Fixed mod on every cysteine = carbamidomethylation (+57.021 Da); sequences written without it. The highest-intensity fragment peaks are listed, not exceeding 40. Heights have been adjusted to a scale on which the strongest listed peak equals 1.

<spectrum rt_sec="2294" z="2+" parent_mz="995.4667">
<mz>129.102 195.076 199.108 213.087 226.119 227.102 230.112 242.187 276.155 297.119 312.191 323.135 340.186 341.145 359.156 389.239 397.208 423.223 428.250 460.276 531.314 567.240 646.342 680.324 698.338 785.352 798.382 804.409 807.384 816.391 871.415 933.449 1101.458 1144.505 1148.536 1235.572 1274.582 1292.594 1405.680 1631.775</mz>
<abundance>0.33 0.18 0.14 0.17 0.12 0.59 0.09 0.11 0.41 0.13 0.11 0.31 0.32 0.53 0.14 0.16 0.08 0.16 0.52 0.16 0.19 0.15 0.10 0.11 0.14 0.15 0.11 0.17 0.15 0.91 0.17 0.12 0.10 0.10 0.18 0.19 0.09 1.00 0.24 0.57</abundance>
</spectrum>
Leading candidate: ETQPEIGSSQESADAALKE
Match confidence: 0.99
Mods: none
Mass error: +0.7 ppm
Share of listed intensity explained: 77%
Cleavages seen: 12 of 18
Protein: Beta-taxilin (TXLNB, Q8N3L3)
Observed mass: 1988.919 Da
Order not fixed by the main ion series: E1-Q3, P4-E5, S9-Q10, S12-A13, K18-E19
Peaks accounted for: 276.16 (y2) | 389.24 (y3) | 460.28 (y4) | 531.31 (y5) | 646.34 (y6) | 804.41 (y8) | 933.45 (y9) | 1148.54 (y11) | 1235.57 (y12) | 1292.59 (y13) | 1405.68 (y14) | 1631.78 (y16) | 816.39 (y16 2+) | 359.16 (b3) | 698.34 (b6) | 1274.58 (y13-H2O) | 807.38 (y16-H2O 2+) | 871.42 (y17-H2O 2+) | 213.09 (b2-H2O) | 341.15 (b3-H2O) | 567.24 (b5-H2O) | 680.32 (b6-H2O) | 199.11 (internal-PE-CO) | 226.12 (internal-QP) | 227.10 (internal-PE) | 230.11 (internal-TQ) | 242.19 (internal-LK) | 340.19 (internal-PEI) | 397.21 (internal-PEIG)

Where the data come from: Sample organism: Homo sapiens. MS/MS fragmentation: HCD.